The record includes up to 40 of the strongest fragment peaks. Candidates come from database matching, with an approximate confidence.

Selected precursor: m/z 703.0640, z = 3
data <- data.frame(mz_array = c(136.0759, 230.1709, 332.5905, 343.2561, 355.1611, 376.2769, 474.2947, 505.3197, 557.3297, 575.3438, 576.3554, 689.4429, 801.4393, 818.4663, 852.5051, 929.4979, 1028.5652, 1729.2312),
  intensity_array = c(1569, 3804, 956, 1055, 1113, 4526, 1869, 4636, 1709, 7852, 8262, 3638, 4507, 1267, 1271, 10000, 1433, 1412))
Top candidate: (+229.16)-LMTPEQVVQYIAEK(+229.16)
Certainty: very high
Modifications: a TMT 6/10/11-plex tag on the N-terminus and a TMT 6/10/11-plex tag on K14
Chemical formula: C90[13C]8H161N19[15N]2O27S
Theoretical neutral mass: 2106.1801 Da
Intensity explained: 94%
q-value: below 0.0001
From protein: Acyl carrier protein (ndufab1a, Q6DH81)
Protein's organism: Danio rerio
Measured neutral mass: 2106.170 Da
Order not shown by the fragments: P4-E5, V8-Q9
Peaks accounted for: 929.4979 b(6) | 576.3554 y(3) | 575.3438 b(3) | 505.3197 y(2) | 376.2769 y(1) | 801.4393 b(5) | 230.1709 whole tag | 689.4429 y(4) | 474.2947 b(2) | 557.3297 b(3)-H2O | 136.0759 imm Y | 1028.5652 b(7) | 852.5051 y(5) | 355.1611 int PEQ | 343.2561 b(1)

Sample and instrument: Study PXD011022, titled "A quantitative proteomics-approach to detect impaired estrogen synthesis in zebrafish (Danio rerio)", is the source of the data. The specimen is from Danio rerio. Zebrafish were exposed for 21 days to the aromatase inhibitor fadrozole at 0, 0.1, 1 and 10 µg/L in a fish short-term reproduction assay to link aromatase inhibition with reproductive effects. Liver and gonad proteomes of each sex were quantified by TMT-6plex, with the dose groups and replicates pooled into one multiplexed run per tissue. Experimental condition: material: testis; time: 21 days exposure. Proteolysis was carried out with trypsin. The instrument was Q Exactive.